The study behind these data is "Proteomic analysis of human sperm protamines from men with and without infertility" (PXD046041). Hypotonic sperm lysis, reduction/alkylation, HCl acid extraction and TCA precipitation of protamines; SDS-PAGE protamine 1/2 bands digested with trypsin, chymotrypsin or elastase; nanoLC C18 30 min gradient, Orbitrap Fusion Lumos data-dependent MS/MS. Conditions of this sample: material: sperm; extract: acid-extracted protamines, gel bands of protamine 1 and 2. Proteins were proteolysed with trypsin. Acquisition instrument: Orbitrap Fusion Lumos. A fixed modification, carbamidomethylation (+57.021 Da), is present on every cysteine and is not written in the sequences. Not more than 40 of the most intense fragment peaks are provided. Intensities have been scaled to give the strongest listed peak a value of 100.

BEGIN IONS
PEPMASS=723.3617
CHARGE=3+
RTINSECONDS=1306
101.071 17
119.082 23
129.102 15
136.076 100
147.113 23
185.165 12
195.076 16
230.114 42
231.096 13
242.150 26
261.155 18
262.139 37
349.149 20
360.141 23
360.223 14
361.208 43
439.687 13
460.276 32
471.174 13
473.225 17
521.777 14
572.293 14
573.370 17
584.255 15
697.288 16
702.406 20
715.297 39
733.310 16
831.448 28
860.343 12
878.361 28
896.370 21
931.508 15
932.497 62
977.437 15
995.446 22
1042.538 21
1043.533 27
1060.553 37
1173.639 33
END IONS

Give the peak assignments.
mz,ion
147.113,y(1) +K
262.139,y(2) +N(deam)
361.208,y(3) +V
460.276,y(4) +V
573.370,y(5) +L
702.406,y(6) +E
831.448,y(7) +E
932.497,y(8) +T
1060.553,y(9) +Q
1173.639,y(10) +L
230.114,b(2) +TQ
733.310,b(8)
896.370,b(9) +Y
995.446,b(10) +V
129.102,y(1)-H2O
1042.538,y(9)-H2O
1043.533,y(9)-NH3
521.777,y(9)-H2O^2+
715.297,b(8)-H2O
878.361,b(9)-H2O
977.437,b(10)-H2O
231.096,int(TE)
242.150,int(LQ)
360.141,int(TEE)
473.225,int(TEEL)
101.071,immonium Q
136.076,immonium Y

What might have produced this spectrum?
1. TQGGSQSSYVLQTEELVVN(deam)K (0.98)

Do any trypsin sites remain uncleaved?
No missed cleavages.

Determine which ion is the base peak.
m/z 136.076 is due to immonium Y, that is, the immonium ion of tyrosine.

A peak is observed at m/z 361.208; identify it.
m/z 361.208 is identified as y(3), representing the last 3 residues (VNK), charge 1+.